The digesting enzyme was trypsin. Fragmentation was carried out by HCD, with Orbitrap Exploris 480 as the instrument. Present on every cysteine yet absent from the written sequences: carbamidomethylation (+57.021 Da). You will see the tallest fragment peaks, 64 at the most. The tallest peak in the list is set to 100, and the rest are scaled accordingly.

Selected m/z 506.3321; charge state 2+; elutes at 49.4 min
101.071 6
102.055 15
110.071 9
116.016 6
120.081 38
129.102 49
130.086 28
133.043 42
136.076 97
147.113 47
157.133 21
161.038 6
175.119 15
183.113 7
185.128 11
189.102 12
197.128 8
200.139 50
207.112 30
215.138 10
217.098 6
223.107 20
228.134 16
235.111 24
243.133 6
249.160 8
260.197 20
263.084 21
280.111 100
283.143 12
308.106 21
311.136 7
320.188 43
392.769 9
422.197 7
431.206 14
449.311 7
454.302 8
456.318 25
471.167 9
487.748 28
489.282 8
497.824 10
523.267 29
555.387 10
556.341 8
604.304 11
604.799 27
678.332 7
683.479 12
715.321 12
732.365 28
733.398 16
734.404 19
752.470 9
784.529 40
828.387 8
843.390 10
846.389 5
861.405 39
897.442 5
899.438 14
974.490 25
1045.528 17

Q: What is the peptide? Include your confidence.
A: NLTKVPVLK (secure, 99%)

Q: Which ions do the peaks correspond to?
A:
ion	m/z
y1	147.11
y2	260.20
y4	456.32
y5	555.39
y6	683.48
y7	784.53
y7++	392.77
y8++	449.31
b2	228.13
b5	556.34
b7	752.47
y1-H2O	129.10
y1-NH3	130.09
a2	200.14
Likely co-fragmented peptide: CFYALEQDRADK, charge 3, m/z 505.90; its peaks: b2 308.11, b3 471.17, y4 489.28, y5 604.30, y6 732.37, y7 861.41, y8 974.49, y9 1045.53